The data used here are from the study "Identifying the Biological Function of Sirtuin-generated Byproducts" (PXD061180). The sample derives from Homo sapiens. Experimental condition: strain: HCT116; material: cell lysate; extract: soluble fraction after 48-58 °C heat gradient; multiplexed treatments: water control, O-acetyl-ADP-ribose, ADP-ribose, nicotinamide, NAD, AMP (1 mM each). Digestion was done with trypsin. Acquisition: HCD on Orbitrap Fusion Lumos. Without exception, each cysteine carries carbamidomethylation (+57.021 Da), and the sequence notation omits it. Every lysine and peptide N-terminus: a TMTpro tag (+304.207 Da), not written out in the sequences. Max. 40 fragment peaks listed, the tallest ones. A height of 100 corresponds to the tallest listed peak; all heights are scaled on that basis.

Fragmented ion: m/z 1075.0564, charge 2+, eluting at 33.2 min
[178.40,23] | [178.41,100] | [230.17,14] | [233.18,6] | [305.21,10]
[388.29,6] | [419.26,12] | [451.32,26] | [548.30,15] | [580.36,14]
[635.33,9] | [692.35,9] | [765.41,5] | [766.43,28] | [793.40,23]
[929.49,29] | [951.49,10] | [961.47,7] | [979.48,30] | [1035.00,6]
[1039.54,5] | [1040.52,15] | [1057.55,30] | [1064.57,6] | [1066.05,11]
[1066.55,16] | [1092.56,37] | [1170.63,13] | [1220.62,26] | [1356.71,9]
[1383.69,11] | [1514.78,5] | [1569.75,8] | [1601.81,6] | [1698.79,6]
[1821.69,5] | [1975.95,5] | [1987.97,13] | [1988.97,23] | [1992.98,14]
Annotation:
451.32 y1
580.36 y2
766.43 y4
929.49 y5
1057.55 y6
1170.63 y7
1356.71 y8
1514.78 y10
1601.81 y11
419.26 b1
548.30 b2
635.33 b3
692.35 b4
793.40 b5
979.48 b6
1092.56 b7
1220.62 b8
1383.69 b9
1569.75 b11
1698.79 b12
1039.54 y6-H2O
1040.52 y6-NH3
961.47 b6-H2O
765.41 a5
951.49 a6
1064.57 a7
1066.05 prec-H2O^2+
1066.55 prec-NH3^2+
305.21 cleaved tag
Best hit: NESGTWIQYGEEK
Estimated confidence: 0.99
PTMs: only the fixed ones | Calculated monoisotopic mass: 2148.0984 Da | Intensity explained: 67% | Bond coverage: 11 of 12 | From protein: Zinc finger CCCH-type antiviral protein 1 (ZC3HAV1, Q7Z2W4) | Protein's organism: Homo sapiens | Stretches of unproven order: G10-E11